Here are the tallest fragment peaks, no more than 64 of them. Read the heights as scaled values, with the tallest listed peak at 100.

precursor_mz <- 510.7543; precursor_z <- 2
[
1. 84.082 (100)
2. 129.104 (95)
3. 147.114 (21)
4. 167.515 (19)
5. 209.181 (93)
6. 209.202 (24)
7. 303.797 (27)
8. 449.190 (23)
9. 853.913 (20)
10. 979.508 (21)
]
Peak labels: no assignments
Possible identities: unknown
Observed mass: 1019.494 Da

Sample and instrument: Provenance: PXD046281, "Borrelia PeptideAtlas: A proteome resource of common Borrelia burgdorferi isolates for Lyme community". This sample is of Borreliella burgdorferi origin. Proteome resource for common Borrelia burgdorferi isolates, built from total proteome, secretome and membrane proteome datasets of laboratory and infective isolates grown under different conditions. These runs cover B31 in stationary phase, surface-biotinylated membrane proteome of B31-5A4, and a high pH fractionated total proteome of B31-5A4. Sample details: strain: B31; time: stationary phase; method: Q Exactive.